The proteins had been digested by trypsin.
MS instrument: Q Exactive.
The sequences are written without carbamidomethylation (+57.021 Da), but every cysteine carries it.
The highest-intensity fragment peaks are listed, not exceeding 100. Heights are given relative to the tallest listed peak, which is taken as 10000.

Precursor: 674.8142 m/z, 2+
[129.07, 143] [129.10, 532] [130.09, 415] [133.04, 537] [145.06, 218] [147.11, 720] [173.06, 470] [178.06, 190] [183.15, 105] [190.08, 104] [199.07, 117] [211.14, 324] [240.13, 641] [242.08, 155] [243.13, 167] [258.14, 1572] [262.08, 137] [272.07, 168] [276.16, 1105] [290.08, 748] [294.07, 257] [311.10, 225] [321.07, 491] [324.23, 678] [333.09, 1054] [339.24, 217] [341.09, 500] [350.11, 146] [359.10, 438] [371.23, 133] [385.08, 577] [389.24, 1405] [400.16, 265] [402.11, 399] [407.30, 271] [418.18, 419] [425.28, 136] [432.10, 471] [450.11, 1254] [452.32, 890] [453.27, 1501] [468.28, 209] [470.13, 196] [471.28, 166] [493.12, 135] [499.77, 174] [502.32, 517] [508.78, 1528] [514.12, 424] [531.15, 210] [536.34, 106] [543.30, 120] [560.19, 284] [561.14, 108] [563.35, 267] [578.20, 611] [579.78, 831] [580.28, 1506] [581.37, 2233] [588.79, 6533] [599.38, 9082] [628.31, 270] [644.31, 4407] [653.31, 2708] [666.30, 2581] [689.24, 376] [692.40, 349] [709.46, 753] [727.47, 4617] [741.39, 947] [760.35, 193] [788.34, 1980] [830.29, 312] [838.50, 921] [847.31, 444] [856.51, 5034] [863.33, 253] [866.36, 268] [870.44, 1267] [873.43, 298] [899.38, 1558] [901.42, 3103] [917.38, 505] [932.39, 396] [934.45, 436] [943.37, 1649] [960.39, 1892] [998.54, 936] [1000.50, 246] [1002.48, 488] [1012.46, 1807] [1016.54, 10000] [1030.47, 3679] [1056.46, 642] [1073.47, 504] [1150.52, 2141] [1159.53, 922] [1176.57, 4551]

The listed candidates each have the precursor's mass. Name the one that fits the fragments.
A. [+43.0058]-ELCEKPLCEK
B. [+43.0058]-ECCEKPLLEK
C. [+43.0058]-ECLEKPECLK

Answer: B

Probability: 90%
Ion assignments: y1-H2O (129.10) | y1-NH3 (130.09) | Imm-C(cam) (133.04) | a1 (145.06) | y1 (147.11) | b1 (173.06) | int. PL-CO (183.15) | int. PL (211.14) | int. LE (243.13) | y2-H2O (258.14) | int. CE-CO (262.08) | int. CE-H2O (272.07) | y2 (276.16) | int. CE (290.08) | int. CC (321.07) | int. PLL (324.23) | b2 (333.09) | int. KPL (339.24) | y3-H2O (371.23) | y3 (389.24) | int. CEK-H2O (400.16) | int. CEK (418.18) | int. CCE-H2O (432.10) | int. CCE (450.11) | int. KPLL (452.32) | int. PLLE (453.27) | int. EKPL (468.28) | b3 (493.12) | y8-H2O++ (499.77) | y4 (502.32) | y8++ (508.78) | int. CCEK (578.20) | y9-H2O++ (579.78) | y9-NH3++ (580.28) | y5-H2O (581.37) | y9++ (588.79) | y5 (599.38) | precursor-NH3++ (666.30) | y6-H2O (709.46) | y6 (727.47) | y7-H2O (838.50) | b6 (847.31) | y7 (856.51) | b7-NH3 (943.37) | b7 (960.39) | y8-H2O (998.54) | y8 (1016.54) | b8 (1073.47) | y9 (1176.57)